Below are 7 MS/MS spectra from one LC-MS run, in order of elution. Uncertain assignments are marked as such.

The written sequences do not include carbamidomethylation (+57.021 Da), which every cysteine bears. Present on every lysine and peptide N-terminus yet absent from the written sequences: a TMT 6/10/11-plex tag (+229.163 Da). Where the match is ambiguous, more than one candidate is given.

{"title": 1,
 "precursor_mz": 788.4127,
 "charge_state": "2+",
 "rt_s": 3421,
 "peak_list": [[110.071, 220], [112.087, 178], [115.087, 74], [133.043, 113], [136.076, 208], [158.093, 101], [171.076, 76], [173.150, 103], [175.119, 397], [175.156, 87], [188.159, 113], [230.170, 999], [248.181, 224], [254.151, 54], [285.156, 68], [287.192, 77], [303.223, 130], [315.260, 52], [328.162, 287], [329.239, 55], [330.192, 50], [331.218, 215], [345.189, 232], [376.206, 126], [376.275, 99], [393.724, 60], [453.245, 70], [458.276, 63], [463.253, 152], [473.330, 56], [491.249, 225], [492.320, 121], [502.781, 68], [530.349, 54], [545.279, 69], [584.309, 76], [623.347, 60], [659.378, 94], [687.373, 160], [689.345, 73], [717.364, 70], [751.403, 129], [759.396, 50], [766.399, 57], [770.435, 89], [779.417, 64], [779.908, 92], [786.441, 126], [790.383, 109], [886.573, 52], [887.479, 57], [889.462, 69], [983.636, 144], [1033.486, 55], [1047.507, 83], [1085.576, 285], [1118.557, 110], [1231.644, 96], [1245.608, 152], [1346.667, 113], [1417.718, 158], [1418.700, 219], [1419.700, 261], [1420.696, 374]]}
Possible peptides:
1. TCPVVTCALP(+15.99)GR | 75%
2. none of these | 25%
Observed mass: 1574.811 Da
Assignments: R-NH3 immonium at 112.087; C(cam) immonium at 133.043; y1-NH3 at 158.093; y1 at 175.119; tag ion at 230.170; a1 at 303.223; y3-NH3 at 328.162; b1 at 331.218; y3 at 345.189; y4 at 458.276; a2 at 463.253; b2 at 491.249; a4 at 659.378; b4 at 687.373; y6 at 689.345; precursor-H2O²⁺ at 779.417; precursor-NH3²⁺ at 779.908; b5 at 786.441; y7 at 790.383; b6 at 887.479; y8 at 889.462; b7 at 1047.507; y10 at 1085.576; b8 at 1118.557; b9 at 1231.644; y11 at 1245.608

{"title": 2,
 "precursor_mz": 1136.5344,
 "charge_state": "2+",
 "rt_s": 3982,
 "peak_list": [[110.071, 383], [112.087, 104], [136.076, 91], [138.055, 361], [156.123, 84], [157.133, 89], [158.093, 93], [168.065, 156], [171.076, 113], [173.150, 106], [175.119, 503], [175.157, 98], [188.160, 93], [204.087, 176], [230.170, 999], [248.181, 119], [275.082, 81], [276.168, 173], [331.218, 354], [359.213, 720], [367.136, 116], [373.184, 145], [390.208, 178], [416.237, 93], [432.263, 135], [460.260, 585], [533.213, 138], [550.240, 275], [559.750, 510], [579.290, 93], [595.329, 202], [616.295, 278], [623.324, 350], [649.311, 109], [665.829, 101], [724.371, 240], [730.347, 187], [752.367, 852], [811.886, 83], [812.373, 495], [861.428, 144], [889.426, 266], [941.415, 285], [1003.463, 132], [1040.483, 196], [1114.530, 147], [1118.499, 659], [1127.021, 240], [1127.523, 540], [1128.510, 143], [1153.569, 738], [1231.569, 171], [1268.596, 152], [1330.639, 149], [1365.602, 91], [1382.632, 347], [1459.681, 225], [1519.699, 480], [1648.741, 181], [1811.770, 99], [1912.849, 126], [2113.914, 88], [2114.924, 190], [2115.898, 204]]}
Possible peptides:
1. ETYEHNDLVEYVCNTR at M+1 | 99%
Bonds covered: 15 of 15
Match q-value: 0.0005
Observed mass: 2271.054 Da (M+1 peak)
Assignments: H immonium at 110.071; R-NH3 immonium at 112.087; Y immonium at 136.076; y1-NH3 at 158.093; y1 at 175.119; tag ion at 230.170; internal CN at 275.082; y2 at 276.168; a1 at 331.218; b1 at 359.213; internal HND at 367.136; y3-NH3 at 373.184; y3 at 390.208; a2 at 432.263; b2 at 460.260; y4-NH3 at 533.213; y4 at 550.240; a3 at 595.329; b8²⁺ at 616.295; b3 at 623.324; y5 at 649.311; b9²⁺ at 665.829; a4 at 724.371; b10²⁺ at 730.347; b4 at 752.367; b11²⁺ at 811.886; y6 at 812.373; a5 at 861.428; b5 at 889.426; y7 at 941.415; b6 at 1003.463; y8 at 1040.483; b7 at 1118.499; precursor-H2O²⁺ at 1127.021; precursor-NH3²⁺ at 1127.523; y9 at 1153.569; b8 at 1231.569; y10 at 1268.596; b9 at 1330.639; y11-NH3 at 1365.602; y11 at 1382.632; b10 at 1459.681; y12 at 1519.699; y13 at 1648.741; y15 at 1912.849

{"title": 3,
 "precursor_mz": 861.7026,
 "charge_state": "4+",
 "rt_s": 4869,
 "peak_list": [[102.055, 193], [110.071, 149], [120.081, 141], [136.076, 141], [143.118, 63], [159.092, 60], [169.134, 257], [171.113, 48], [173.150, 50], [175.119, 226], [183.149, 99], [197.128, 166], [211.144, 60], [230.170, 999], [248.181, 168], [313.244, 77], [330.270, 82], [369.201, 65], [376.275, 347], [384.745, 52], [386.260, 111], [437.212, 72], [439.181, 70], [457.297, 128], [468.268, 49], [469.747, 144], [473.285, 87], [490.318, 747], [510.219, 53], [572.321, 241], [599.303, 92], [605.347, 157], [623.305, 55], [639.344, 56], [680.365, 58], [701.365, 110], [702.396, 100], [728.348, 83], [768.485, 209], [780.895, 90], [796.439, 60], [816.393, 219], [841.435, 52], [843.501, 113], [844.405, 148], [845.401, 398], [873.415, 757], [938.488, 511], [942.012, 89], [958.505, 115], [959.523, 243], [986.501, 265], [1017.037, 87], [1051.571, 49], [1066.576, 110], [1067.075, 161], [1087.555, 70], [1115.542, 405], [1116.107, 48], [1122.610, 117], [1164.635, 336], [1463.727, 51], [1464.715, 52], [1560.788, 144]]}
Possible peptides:
1. GVADEDGLEPVVDKPPEDALPLEMVGHR at M+1 | 99%
Bonds covered: 23 of 27
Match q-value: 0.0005
Observed mass: 3442.781 Da (M+1 peak)
Assignments: E immonium at 102.055; H immonium at 110.071; internal VA-CO at 143.118; internal PV-CO at 169.134; internal VA at 171.113; y1 at 175.119; internal LP-CO at 183.149; internal PV at 197.128; internal LP at 211.144; tag ion at 230.170; y3 at 369.201; b2 at 386.260; internal PPED at 439.181; b3 at 457.297; y4 at 468.268; y8²⁺ at 469.747; internal PPEDA at 510.219; b4 at 572.321; y5 at 599.303; internal PPEDAL at 623.305; b5 at 701.365; y6 at 728.348; internal PVVDK at 768.485; y14²⁺ at 780.895; b6 at 816.393; y7 at 841.435; b7 at 873.415; y8 at 938.488; b14²⁺ at 942.012; a8 at 958.505; y15²⁺ at 959.523; b8 at 986.501; y16²⁺ at 1017.037; y9 at 1051.571; y17²⁺ at 1066.576; y17²⁺ M+1 at 1067.075; b9 at 1115.542; y18²⁺ at 1116.107; y10 at 1122.610; y19²⁺ at 1164.635; y13 at 1463.727; y14 at 1560.788

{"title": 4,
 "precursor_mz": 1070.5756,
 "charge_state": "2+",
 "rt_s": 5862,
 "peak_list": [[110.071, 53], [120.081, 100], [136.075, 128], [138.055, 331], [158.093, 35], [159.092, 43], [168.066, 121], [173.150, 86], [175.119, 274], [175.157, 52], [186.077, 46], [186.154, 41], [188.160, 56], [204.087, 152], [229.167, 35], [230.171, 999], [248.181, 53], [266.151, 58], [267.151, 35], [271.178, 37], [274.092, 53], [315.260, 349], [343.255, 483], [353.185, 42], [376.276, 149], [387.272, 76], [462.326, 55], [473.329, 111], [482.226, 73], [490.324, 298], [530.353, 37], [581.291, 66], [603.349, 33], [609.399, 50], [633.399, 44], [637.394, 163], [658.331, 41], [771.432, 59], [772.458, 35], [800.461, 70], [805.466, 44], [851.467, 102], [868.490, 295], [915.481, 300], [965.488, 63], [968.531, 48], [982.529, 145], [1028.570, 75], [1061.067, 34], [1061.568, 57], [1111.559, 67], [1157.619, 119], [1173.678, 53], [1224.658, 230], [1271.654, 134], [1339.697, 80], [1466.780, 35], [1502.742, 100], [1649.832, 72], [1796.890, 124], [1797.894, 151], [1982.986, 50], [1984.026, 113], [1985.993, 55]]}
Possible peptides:
1. IFFYDLENPPASEVIR at M+1 | 99%
Bonds covered: 12 of 15
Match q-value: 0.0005
Observed mass: 2139.137 Da (M+1 peak)
Assignments: F immonium at 120.081; Y immonium at 136.075; y1-NH3 at 158.093; y1 at 175.119; tag ion at 230.171; internal PPA at 266.151; y2-NH3 at 271.178; a1 at 315.260; b1 at 343.255; internal PPAS at 353.185; y3 at 387.272; a2 at 462.326; internal PPASE at 482.226; b2 at 490.324; internal PPASEV at 581.291; y5 at 603.349; a3 at 609.399; b3 at 637.394; y7 at 771.432; a4 at 772.458; b4 at 800.461; y8-NH3 at 851.467; y8 at 868.490; b5 at 915.481; y9 at 982.529; b6 at 1028.570; precursor-H2O²⁺ at 1061.067; precursor-NH3²⁺ at 1061.568; y10 at 1111.559; b7 at 1157.619; y11 at 1224.658; b8 at 1271.654; y12 at 1339.697; y13 at 1502.742; y14 at 1649.832; y15 at 1796.890; y15 M+1 at 1797.894

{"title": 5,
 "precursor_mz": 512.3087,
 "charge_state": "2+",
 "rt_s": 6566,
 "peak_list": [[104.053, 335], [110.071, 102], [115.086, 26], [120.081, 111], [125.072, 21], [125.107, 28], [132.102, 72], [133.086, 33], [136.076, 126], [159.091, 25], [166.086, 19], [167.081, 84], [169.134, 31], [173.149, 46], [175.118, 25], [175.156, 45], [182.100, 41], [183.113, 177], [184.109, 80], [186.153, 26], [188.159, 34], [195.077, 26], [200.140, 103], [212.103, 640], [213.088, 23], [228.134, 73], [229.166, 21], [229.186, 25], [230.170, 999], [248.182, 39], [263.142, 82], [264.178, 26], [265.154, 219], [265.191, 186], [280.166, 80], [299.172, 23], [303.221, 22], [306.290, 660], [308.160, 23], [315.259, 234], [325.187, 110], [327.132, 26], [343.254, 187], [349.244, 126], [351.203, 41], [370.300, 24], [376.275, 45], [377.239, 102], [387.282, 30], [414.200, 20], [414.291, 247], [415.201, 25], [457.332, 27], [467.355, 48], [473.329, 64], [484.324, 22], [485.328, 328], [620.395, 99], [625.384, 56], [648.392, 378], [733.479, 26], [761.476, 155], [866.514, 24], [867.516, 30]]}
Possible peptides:
1. LAAYLML | 98%
Bonds covered: 6 of 6
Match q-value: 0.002
Observed mass: 1022.603 Da
Assignments: M immonium at 104.053; y1 at 132.102; Y immonium at 136.076; tag ion at 230.170; y2 at 263.142; a1 at 315.259; b1 at 343.254; b2 at 414.291; a3 at 457.332; b3 at 485.328; a4 at 620.395; b4 at 648.392; a5 at 733.479; b5 at 761.476

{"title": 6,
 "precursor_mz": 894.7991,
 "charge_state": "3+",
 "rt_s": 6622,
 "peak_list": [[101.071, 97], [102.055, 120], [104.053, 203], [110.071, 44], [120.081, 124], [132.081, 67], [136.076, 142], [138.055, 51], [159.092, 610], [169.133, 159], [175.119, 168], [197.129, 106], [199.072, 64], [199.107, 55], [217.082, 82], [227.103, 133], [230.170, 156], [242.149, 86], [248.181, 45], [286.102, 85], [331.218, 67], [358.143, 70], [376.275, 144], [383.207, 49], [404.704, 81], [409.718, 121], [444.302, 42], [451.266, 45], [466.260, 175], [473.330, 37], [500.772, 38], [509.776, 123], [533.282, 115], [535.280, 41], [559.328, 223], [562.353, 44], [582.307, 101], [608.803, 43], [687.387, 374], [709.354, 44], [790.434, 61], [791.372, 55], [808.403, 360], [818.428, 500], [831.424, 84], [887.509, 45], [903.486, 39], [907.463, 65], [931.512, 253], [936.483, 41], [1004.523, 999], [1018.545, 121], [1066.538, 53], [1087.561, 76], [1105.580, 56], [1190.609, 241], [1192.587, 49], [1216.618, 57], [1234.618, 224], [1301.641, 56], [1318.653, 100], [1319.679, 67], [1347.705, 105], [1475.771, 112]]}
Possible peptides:
1. TIDQMLSSELQW(+15.99)PVPEMYLR at M+1 | 90%
Bonds covered: 17 of 19
Observed mass: 2681.375 Da (M+1 peak)
Assignments: Q immonium at 101.071; E immonium at 102.055; M immonium at 104.053; Y immonium at 136.076; W immonium at 159.092; internal PV-CO at 169.133; y1 at 175.119; internal PV at 197.129; internal SE-H2O at 199.072; internal PE-CO at 199.107; internal SE at 217.082; internal PE at 227.103; tag ion at 230.170; internal LQ at 242.149; b1 at 331.218; internal PEM at 358.143; y6²⁺ at 404.704; b2 at 444.302; y3 at 451.266; b3 at 559.328; y4 at 582.307; b4 at 687.387; a5 at 790.434; y6-NH3 at 791.372; y6 at 808.403; b5 at 818.428; y7 at 907.463; b6 at 931.512; y8 at 1004.523; b7 at 1018.545; b8-H2O at 1087.561; b8 at 1105.580; b9-H2O at 1216.618; b9 at 1234.618; b10 at 1347.705; b11 at 1475.771

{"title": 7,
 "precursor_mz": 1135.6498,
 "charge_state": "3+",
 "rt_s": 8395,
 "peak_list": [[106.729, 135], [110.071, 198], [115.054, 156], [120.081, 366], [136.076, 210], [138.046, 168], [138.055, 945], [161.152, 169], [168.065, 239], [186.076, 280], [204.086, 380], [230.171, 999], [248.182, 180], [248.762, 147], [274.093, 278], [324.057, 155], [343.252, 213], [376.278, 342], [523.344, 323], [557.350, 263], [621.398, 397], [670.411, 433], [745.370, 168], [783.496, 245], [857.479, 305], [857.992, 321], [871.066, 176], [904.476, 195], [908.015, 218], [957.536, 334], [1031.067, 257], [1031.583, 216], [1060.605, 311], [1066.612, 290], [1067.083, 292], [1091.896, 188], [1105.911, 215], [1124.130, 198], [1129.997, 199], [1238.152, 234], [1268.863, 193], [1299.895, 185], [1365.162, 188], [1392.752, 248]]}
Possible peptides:
1. IVDLVKDLDEDTVFALVNYIFFK at M+1 | 99%
Bonds covered: 13 of 22
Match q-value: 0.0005
Observed mass: 3403.928 Da (M+1 peak)
Assignments: F immonium at 120.081; Y immonium at 136.076; tag ion at 230.171; b1 at 343.252; y1 at 376.278; y2 at 523.344; b3 at 557.350; b7²⁺ at 621.398; y3 at 670.411; y4 at 783.496; b11²⁺ at 857.479; b12²⁺ at 908.015; b13²⁺ at 957.536; b14²⁺ at 1031.067; y6 at 1060.605; b15²⁺ at 1066.612

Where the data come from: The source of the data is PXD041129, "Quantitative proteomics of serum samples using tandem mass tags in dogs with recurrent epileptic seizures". This one is from Canis lupus. Experimental condition: material: serum. Peptides were produced with trypsin as the protease. Recorded on Q Exactive.